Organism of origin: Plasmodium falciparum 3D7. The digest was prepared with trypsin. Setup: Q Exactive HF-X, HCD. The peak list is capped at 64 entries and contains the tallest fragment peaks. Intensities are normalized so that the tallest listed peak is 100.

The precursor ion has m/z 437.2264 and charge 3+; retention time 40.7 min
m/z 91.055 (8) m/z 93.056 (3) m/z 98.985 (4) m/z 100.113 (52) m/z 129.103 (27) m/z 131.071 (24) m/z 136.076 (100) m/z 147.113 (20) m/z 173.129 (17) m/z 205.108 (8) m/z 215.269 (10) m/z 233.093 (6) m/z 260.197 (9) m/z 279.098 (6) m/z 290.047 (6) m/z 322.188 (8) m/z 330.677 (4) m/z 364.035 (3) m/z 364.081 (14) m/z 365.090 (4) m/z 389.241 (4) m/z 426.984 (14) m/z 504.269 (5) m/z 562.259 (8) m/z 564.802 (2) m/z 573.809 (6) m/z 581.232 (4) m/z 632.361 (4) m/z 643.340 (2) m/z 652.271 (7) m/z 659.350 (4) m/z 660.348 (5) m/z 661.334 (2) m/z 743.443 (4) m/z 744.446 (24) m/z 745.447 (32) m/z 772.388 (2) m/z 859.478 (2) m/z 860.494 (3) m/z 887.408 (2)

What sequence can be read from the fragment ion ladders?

The precursor m/z of 437.2264 at charge 3+ translates to a neutral mass of 1308.657 Da.

y fragments, read from the C-terminus, starting with one water and one proton (19.018):
y1 147.113: +128.095 = K
y2 260.197: +113.084 = L/I
y3 389.241: +129.044 = E
y4 504.269: +115.028 = D
y5 632.361: +128.092 = K
y6 745.447: +113.086 = L/I
y7 859.478: +114.031 = N
Remainder from the last y ion to MH+: 450.19 = residues not identified by this step

Partial sequence: [gap 450.19]NLKDELK. L stands for leucine or isoleucine, which have the same mass.

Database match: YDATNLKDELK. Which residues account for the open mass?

YDAT weighs 450.175, for the gap of 450.19.
The whole peptide comes to 1308.656 Da, against 1308.657 measured.

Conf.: firm, 99%
What each peak is:
- 136.076: immonium Y
- 745.447: y6
- 129.103: y1-H2O
- 147.113: y1
- 260.197: y2
- 573.809: y10++
- 279.098: b2
- 504.269: y4
- 389.241: y3
- 632.361: y5
- 859.478: y7
- 564.802: y10-H2O++